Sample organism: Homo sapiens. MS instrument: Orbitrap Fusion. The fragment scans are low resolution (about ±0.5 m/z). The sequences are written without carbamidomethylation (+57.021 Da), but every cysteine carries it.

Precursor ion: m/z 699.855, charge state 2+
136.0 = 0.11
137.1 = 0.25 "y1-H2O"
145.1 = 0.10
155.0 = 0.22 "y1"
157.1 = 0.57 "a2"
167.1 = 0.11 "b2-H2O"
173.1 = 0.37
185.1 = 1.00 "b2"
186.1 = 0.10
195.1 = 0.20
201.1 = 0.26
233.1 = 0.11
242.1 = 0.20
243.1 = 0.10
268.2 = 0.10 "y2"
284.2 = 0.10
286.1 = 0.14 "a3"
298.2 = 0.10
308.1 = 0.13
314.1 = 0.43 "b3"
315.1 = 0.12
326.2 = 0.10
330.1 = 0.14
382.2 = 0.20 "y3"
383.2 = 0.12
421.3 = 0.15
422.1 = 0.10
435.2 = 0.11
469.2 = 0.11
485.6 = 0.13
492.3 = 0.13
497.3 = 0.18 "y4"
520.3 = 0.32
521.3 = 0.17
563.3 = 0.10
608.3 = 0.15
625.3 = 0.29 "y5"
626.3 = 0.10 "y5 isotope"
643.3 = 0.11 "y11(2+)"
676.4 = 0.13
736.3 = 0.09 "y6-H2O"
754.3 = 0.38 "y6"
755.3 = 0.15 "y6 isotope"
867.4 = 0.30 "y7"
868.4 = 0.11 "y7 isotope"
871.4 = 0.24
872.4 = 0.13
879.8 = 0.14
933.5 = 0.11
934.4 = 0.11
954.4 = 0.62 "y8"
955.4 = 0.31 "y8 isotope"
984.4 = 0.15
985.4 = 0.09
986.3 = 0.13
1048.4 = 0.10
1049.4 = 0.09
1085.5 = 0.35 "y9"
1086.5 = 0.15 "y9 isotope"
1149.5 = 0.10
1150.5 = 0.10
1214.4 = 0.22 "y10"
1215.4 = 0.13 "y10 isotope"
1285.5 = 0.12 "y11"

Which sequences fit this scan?
LAEMSLEQDNIK(+8) (99%)

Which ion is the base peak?
At m/z 185.1 the ion is b2, which denotes the first 2 residues (LA), charge 1+.

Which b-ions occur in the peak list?
b2 and b3.

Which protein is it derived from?
General transcription factor 3C polypeptide 3 (GTF3C3, Q9Y5Q9), residues 223 to 234.